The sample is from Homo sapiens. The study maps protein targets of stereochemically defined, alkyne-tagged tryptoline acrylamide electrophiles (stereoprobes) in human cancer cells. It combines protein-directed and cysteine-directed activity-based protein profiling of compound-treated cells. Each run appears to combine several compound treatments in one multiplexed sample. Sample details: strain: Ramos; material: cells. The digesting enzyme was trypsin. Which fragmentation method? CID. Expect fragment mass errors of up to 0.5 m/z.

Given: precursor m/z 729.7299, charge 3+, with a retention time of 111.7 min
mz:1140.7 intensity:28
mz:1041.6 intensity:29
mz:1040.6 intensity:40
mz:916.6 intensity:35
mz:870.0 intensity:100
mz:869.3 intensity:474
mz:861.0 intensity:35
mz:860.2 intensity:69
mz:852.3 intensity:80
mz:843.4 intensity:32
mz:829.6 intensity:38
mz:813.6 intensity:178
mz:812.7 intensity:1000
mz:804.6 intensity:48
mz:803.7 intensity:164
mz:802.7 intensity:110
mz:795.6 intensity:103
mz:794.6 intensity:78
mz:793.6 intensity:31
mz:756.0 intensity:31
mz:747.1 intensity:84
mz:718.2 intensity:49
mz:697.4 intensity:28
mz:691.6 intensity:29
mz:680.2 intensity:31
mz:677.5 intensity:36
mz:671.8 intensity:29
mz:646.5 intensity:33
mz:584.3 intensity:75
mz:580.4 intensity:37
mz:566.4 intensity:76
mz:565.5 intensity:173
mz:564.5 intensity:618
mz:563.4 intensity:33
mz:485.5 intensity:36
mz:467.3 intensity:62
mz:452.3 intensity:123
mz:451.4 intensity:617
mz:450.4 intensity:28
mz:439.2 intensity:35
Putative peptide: EQNIVFNAETYSNLIK(+304.21) 0.99
PTMs: a TMTpro tag on K16 | Calculated mass: 2186.1544 Da | Precursor error: +6.2 ppm | Share of listed intensity explained: 75% | Source protein: Leucine-rich PPR motif-containing protein, mitochondrial (LRPPRC, P42704) | Taxon: Homo sapiens | Observed mass: 2186.168 Da
Explained peaks:
mz,ion
451.4,y(1)
452.3,y(1) 13C
467.3,b(4)-H2O
564.5,y(2)
565.5,y(2) 13C
584.3,b(5)
646.5,b(11)-H2O 2+
677.5,y(3)
747.1,b(13)-H2O 2+
756.0,b(13) 2+
802.7,y(11) 2+
803.7,b(14)-H2O 2+
812.7,b(14) 2+
852.3,y(12) 2+
869.3,b(15) 2+
916.6,b(8)